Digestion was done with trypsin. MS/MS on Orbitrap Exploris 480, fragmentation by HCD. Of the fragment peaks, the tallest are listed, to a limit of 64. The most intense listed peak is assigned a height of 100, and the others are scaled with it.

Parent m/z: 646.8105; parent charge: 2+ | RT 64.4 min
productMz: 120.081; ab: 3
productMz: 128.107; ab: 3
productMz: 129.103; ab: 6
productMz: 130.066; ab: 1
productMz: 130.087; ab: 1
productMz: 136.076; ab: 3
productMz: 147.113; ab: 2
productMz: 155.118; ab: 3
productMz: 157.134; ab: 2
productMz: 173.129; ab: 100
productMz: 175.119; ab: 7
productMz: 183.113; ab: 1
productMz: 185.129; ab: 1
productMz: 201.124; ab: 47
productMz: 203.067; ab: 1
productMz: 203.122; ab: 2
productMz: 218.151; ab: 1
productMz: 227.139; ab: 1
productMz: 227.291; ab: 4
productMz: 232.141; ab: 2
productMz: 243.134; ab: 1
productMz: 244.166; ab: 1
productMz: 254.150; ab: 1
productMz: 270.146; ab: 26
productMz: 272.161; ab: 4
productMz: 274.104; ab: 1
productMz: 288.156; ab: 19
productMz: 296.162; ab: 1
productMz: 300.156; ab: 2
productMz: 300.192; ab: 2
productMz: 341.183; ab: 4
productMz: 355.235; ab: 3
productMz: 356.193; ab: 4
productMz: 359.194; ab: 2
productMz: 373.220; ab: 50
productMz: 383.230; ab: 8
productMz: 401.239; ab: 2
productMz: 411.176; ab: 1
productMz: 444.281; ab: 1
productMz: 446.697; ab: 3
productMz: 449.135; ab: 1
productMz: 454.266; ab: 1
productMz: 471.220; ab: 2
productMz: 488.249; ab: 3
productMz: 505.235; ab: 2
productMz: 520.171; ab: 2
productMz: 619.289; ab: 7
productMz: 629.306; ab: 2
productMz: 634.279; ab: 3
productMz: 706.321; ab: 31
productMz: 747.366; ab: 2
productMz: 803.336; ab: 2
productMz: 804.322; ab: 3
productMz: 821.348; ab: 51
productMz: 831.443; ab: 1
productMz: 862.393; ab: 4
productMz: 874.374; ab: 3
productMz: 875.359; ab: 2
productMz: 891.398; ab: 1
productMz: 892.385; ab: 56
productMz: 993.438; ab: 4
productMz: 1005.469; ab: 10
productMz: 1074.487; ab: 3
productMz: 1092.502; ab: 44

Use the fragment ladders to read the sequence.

The precursor's neutral mass is 1291.606 Da, given m/z 646.8105 and charge 2+.

y ions: C-terminus first, starting mass water plus a proton (19.018):
y1 175.119: +156.101 = R
y3 373.220: +198.101 = a gap, perhaps P + T
y4 488.249: +115.029 = D
y5 619.289: +131.040 = M
y6 706.321: +87.032 = S
y7 821.348: +115.027 = a gap consistent with D
y8 892.385: +71.037 = A
y9 1005.469: +113.084 = L/I
y10 1092.502: +87.033 = S
Final y -> MH+: 200.11 = a gap, perhaps L/I + S, or T + V

Start at 1.007 (a proton) and follow the b series from the N-terminus:
b2 201.124: +200.117 = a gap, perhaps L/I + S, or T + V
b3 288.156: +87.032 = S
b4 401.239: +113.083 = L/I

These steps get as far as [gap 200.117]SLA[gap 115.027]SMD[gap 198.101]R, leaving the gaps open. Mass does not tell L from I, so L stands for either.

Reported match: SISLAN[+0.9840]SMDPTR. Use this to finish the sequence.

- SI: calculated 200.116, observed 200.117
- N[+0.9840]: calculated 115.027, observed 115.027
- PT: calculated 198.100, observed 198.101
Its calculated mass is 1291.608 Da, and the precursor gives 1291.606.

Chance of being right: 99%
Fragment annotation: int LA-CO at 157.134, a2 at 173.129, y1 at 175.119, b2-H2O at 183.113, int LA at 185.129, b2 at 201.124, int N[+0.9840]S at 203.067, int SLA-H2O at 254.150, b3-H2O at 270.146, int SLA at 272.161, int AN[+0.9840]S at 274.104, b3 at 288.156, int LAN[+0.9840] at 300.156, y3-NH3 at 356.193, y3 at 373.220, b4-H2O at 383.230, b4 at 401.239, y7(2+) at 411.176, y8(2+) at 446.697, int N[+0.9840]SMD at 449.135, b5-H2O at 454.266, y4-NH3 at 471.220, y4 at 488.249, y5 at 619.289, y6 at 706.321, y7-H2O at 803.336, y7-NH3 at 804.322, y7 at 821.348, y8-H2O at 874.374, y8-NH3 at 875.359, y8 at 892.385, y9 at 1005.469, y10-H2O at 1074.487, y10 at 1092.502